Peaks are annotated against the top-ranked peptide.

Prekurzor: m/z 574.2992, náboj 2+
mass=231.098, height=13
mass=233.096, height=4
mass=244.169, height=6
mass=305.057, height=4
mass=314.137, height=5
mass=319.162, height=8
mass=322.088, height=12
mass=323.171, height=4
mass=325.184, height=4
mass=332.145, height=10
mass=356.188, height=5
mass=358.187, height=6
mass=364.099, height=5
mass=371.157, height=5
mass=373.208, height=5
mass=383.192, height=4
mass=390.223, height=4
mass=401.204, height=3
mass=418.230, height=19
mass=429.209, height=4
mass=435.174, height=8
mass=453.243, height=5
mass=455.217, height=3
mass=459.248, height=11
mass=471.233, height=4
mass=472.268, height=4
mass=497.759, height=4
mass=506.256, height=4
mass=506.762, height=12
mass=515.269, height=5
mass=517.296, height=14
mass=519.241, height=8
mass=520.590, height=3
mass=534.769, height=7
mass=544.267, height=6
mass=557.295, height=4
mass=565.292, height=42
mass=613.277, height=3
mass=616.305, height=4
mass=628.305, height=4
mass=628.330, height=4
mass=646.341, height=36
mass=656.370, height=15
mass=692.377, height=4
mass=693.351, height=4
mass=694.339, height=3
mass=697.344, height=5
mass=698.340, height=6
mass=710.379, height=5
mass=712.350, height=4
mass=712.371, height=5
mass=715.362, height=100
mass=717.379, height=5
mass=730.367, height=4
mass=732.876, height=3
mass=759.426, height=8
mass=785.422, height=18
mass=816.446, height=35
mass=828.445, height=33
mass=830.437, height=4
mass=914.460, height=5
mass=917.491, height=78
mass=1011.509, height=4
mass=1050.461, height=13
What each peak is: 319.162: y3 +GDK, 418.230: y4 +V, 517.296: y5 +V, 646.341: y6 +E, 759.426: y7 +I, 816.446: y8 +G, 917.491: y9 +T, 459.248: y9²⁺, 231.098: b2 +TE, 332.145: b3 +T, 730.367: b7, 401.204: y4-NH3, 628.330: y6-H2O, 314.137: b3-H2O, 371.157: b4-H2O, 613.277: b6-H2O, 712.350: b7-H2O, 565.292: prec-H2O²⁺
Likeliest peptide: TETGIEVVGDK - almost certain, 99%
Precursor mass error: +6.1 ppm | Neutral mass: 1146.584 Da | Stretches of unproven order: T1-E2, G9-K11

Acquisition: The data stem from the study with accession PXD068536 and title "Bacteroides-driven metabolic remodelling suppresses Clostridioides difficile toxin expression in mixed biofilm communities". Material from Phocaeicola dorei CL02T00C15 was analysed. The sample: strain: CL02T00C15; medium: SAB+ broth. The digestion used trypsin. Instrument of acquisition: timsTOF Pro.